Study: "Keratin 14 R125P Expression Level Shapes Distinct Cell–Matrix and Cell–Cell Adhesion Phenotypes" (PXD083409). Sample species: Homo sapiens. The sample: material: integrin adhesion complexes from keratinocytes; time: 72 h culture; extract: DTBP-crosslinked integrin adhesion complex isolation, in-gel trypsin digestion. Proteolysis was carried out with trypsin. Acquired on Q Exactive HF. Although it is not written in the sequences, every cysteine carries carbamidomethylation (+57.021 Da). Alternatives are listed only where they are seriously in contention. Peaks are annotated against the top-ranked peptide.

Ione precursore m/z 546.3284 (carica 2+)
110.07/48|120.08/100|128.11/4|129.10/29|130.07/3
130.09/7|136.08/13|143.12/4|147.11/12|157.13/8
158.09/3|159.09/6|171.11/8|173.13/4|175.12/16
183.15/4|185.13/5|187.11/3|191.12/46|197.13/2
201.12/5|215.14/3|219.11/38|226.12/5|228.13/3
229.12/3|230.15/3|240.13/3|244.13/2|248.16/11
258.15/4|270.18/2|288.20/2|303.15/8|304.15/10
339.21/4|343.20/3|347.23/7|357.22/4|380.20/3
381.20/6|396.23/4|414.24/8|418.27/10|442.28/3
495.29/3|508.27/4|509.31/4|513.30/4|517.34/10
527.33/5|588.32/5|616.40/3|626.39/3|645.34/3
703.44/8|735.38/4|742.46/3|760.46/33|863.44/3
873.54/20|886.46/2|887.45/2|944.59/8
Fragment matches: 120.08 immonium F, 129.10 y1-H2O, 130.09 y1-NH3, 143.12 internal-LG-CO, 147.11 y1, 157.13 internal-AL-CO, 171.11 internal-LG, 173.13 internal-VT-CO, 185.13 internal-AL, 187.11 internal-SV, 191.12 a2, 201.12 internal-VT, 219.11 b2, 226.12 internal-GSV-H2O, 230.15 y2-H2O, 240.13 internal-LGS-H2O, 244.13 internal-GSV, 248.16 y2, 258.15 internal-LGS, 270.18 internal-VVA, 343.20 internal-GSVV, 347.23 y3, 357.22 internal-LGSV, 418.27 y4, 517.34 y5, 703.44 y7, 742.46 y8-H2O, 760.46 y8, 873.54 y9, 944.59 y10
Peptide call: FALGSVVAVTK (99%)
Monoisotopic mass: 1090.6386 Da
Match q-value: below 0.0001
Protein's organism: Homo sapiens
Observed mass: 1090.642 Da
Residues whose order the peaks leave open: S5-V6